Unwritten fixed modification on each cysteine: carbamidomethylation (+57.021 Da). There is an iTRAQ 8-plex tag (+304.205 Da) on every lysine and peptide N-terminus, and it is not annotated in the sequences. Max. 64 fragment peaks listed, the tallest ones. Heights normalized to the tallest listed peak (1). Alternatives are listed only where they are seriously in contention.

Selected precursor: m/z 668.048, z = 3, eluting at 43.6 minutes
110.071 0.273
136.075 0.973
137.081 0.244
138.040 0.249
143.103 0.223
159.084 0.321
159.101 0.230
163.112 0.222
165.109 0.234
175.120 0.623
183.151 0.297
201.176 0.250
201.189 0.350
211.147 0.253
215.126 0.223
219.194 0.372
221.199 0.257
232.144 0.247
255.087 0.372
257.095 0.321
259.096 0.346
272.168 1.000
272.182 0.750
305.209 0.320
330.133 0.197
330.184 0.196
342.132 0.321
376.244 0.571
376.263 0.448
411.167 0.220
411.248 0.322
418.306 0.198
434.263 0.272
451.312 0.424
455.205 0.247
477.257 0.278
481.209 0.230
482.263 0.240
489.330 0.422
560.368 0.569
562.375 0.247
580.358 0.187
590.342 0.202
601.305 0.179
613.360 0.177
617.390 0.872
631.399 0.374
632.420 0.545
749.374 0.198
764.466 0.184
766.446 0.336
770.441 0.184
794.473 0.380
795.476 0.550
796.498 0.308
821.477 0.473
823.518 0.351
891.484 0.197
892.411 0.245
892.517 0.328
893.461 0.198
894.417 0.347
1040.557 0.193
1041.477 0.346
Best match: ALAGFGAASEPLLLDPR
Estimated confidence: confident, 99%
PTMs: only the fixed ones; Elemental formula: C84[13C]7H148N23[15N]O26; Calculated monoisotopic mass: 2001.1202 Da; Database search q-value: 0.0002; Observed mass: 2001.122 Da
Explained peaks: y1 175.120 | y2 272.168 | tag ion 305.209 | b1 376.244 | y4-H2O 482.263 | b2 489.330 | b3 560.368 | y5 613.360 | b4 617.390 | b5 764.466 | b6 821.477 | y7 823.518 | b7 892.517

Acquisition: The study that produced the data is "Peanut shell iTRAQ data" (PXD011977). The sample comes from Arachis hypogaea. Recorded for this sample: run type: fraction series; material: shell; extract: high-pH reversed-phase peptide fraction; itraq channels: mixed treatment conditions. enzyme=trypsin. The mass spectrometer used for acquisition was TripleTOF 5600.